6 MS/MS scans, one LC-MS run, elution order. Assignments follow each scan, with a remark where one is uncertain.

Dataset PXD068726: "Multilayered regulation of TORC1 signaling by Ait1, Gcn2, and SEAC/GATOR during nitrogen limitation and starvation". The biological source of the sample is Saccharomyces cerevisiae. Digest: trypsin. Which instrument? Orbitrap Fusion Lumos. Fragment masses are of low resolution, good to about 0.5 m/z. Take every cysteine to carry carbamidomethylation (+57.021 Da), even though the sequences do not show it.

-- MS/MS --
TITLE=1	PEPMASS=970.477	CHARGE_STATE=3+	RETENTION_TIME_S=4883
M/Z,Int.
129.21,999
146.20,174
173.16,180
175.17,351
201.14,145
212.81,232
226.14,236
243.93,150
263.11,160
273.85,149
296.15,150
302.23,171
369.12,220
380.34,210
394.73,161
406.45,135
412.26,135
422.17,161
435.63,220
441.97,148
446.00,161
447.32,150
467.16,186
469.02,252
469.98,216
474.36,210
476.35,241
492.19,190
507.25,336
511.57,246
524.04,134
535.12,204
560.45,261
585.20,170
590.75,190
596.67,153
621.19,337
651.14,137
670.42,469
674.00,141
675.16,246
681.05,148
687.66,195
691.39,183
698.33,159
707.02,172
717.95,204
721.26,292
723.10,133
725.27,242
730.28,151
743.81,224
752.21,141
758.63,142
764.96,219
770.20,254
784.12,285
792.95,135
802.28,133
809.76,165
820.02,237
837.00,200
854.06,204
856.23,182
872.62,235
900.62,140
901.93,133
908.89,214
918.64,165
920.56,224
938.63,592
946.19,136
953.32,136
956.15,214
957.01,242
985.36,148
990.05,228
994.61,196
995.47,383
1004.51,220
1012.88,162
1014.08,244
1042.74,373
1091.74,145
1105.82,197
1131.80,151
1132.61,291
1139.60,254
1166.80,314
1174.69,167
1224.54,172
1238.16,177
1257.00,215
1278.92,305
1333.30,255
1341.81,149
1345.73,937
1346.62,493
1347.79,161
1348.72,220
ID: KQTATSIGNS(ph)PVTAKPEDAIESASPSSR, probable, 85%; alternatively KQTATSIGNSPVT(ph)AKPEDAIESASPSSR, outside chance, 10%
These differ only in where the modification sits.
PTMs: phosphorylation on S10; Backbone bonds with an ion: 7 of 27
Interpreted peaks for the first candidate:
129.21	b2++
175.17	y1
412.26	b4-NH3
560.45	y11++
691.39	y7
730.28	b7
956.15	y19-H3PO4++
1004.51	y10
1166.80	b12-H3PO4
1345.73	y13
1346.62	y13 isotope

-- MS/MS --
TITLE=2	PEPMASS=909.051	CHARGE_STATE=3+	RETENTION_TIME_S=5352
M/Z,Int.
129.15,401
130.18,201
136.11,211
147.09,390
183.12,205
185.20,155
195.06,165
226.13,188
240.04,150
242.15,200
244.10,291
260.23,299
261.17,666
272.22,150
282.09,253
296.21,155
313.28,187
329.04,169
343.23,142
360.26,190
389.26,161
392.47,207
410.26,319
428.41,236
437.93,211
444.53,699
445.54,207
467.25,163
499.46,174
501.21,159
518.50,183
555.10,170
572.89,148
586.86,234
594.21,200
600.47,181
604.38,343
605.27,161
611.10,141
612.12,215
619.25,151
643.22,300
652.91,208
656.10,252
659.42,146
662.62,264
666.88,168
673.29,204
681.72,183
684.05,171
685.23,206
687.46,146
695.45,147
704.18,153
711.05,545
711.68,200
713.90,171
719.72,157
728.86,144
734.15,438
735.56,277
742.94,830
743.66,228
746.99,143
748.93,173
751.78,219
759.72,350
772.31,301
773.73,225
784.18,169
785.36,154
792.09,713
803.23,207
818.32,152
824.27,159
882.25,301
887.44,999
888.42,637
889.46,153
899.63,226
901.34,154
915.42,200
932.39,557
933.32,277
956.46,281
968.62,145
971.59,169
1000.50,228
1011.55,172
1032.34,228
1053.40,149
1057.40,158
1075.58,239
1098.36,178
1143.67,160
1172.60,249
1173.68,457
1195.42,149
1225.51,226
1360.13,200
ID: KRDAETADIGDQS(ph)EVES(ph)DTEELK, probable, 95%; alternatively KRDAETADIGDQS(ph)EVESDT(ph)EELK, outside chance, 5%
These differ only in where the modification sits.
PTMs: phosphorylation on S13 and phosphorylation on S17; Backbone bonds with an ion: 11 of 22
Interpreted peaks for the first candidate:
129.15	y1-H2O
147.09	y1
242.15	y2-H2O
260.23	y2
389.26	y3
444.53	b8++
501.21	y4-NH3 or b9++
586.86	b11++
600.47	b5
619.25	y5
734.15	y6 or b13++
772.31	b7
887.44	b8
888.42	b8 isotope
901.34	y7
932.39	y8-H3PO4
933.32	y8-H3PO4 isotope
1000.50	b9
1057.40	b10
1172.60	b11

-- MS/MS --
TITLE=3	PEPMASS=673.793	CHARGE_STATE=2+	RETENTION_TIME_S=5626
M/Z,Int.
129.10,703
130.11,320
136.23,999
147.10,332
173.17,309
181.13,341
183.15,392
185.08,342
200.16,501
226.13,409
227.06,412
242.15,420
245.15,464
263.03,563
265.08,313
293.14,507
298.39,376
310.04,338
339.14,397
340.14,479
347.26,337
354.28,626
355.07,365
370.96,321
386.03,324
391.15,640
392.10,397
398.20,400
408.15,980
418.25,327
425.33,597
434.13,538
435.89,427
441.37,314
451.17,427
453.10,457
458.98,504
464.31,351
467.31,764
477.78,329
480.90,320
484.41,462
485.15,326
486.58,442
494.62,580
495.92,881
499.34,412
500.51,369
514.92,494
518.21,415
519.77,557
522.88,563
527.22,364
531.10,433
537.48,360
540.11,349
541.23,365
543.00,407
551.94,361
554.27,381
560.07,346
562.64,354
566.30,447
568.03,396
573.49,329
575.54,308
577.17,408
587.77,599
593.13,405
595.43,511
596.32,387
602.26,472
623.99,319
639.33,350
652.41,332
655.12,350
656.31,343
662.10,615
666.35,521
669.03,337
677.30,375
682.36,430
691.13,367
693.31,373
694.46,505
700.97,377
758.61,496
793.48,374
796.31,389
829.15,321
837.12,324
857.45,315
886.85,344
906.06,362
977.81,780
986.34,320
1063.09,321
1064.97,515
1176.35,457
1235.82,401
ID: KLS(ph)FHVYEDE, probable, 90%
PTMs: phosphorylation on S3; Backbone bonds with an ion: 3 of 9
Interpreted peaks:
136.23	Imm-Y
242.15	b2
263.03	y2
693.31	b5
857.45	b7-H3PO4

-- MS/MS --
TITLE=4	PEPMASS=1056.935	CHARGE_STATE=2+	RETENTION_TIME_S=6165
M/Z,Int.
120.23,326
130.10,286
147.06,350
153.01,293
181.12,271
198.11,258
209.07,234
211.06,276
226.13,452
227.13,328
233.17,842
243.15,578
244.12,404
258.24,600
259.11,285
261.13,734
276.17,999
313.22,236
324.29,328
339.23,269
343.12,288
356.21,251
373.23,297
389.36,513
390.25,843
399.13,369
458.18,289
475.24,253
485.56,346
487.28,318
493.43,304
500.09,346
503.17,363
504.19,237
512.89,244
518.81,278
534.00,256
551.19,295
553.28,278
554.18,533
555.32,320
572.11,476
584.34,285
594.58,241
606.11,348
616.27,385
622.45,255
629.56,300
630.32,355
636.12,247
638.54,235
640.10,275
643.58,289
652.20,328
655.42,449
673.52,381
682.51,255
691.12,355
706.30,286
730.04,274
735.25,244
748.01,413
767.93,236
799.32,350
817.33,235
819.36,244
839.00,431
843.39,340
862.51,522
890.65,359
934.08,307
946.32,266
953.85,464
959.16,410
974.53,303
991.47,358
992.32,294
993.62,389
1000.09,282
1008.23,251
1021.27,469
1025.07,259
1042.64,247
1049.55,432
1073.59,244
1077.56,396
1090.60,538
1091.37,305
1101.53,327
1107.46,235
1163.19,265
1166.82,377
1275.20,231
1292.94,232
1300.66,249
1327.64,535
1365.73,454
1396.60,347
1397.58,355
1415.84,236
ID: IFQNPTDEES(ph)TTS(ph)LNEK, outside chance, 30%; alternatively IFQNPT(ph)DEESTTS(ph)LNEK, outside chance, 20%; alternatively IFQNPTDEEST(ph)TS(ph)LNEK, outside chance, 10%; alternatively IFQNPT(ph)DEES(ph)TTSLNEK, outside chance, 10%; alternatively something unlisted, outside chance, 30%
These differ only in where the modification sits.
Interpreted peaks for the first candidate:
120.23	Imm-F
130.10	y1-NH3
147.06	y1
233.17	a2
243.15	b2-H2O
261.13	b2
276.17	y2
373.23	y3-NH3
389.36	b3
390.25	y3
475.24	a4
503.17	y4 or b4
1008.23	p-H3PO4++

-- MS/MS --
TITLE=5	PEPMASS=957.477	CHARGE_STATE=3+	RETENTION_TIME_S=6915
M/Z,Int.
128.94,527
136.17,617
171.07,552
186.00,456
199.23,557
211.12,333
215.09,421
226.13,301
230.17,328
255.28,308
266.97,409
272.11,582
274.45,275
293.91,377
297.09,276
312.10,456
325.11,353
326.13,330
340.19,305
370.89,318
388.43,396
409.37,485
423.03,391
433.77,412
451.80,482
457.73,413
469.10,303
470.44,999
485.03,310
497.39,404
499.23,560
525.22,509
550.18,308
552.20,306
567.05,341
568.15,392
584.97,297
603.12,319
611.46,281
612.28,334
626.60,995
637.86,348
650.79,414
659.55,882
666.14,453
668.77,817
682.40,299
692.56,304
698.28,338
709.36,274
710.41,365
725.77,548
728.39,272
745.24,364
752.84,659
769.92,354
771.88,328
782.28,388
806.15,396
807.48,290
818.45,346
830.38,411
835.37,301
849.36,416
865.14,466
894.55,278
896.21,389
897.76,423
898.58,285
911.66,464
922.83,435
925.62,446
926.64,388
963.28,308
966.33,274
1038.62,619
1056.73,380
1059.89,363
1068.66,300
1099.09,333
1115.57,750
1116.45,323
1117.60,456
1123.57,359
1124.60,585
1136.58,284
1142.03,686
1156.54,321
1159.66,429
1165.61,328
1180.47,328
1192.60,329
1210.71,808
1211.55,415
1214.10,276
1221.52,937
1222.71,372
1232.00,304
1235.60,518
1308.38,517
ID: TPLNVTAVDNSSHLISPDVSVSS(ph)PTPR, outside chance, 35%; alternatively TPLNVTAVDNSSHLIS(ph)PDVSVSSPTPR, outside chance, 20%; alternatively TPLNVTAVDNSSHLISPDVSVSSPT(ph)PR, outside chance, 20%; alternatively TPLNVTAVDNSSHLISPDVS(ph)VSSPTPR, outside chance, 10%
These differ only in where the modification sits.
Interpreted peaks for the first candidate:
199.23	b2
272.11	y2
470.44	y4
611.46	y11++
725.77	b14++ or y20+++
782.28	b15++
894.55	b9-NH3
911.66	b9 or y9-H3PO4
1117.60	b22++
1124.60	y10
1210.71	y12-H3PO4
1211.55	y12-H3PO4 isotope
1214.10	y23-H2O++
1221.52	y11
1222.71	y11 isotope

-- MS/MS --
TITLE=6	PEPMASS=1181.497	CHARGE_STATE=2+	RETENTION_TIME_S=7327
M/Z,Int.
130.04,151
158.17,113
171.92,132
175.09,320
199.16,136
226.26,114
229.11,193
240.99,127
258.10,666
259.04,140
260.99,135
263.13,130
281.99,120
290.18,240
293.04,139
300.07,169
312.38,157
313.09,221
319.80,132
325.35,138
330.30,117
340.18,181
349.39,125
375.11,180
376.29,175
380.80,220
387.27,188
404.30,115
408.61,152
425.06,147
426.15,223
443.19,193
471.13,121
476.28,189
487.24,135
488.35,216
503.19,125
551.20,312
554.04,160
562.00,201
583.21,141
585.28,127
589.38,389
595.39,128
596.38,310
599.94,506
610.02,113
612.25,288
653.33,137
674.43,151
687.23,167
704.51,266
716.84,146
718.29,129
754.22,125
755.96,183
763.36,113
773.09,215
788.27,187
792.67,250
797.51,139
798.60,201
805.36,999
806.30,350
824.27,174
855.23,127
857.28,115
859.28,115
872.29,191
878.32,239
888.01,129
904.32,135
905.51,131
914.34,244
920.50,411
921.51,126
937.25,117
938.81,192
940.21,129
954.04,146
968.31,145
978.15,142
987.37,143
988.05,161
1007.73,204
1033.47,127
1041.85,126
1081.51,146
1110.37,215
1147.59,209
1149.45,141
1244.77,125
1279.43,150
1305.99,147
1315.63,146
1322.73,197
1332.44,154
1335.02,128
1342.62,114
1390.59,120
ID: IDTPCESEDS(ph)DLDTDLTSIR, probable, 85%; alternatively IDTPCES(ph)EDSDLDTDLTSIR, outside chance, 15%
These differ only in where the modification sits.
PTMs: phosphorylation on S10; Backbone bonds with an ion: 11 of 19
Interpreted peaks for the first candidate:
175.09	y1
229.11	b2
330.30	b3
375.11	y3
476.28	y4
589.38	y5
704.51	y6
805.36	y7
806.30	y7 isotope
904.32	a8
914.34	b8-H2O
920.50	y8
921.51	y8 isotope
1033.47	y9
1315.63	y11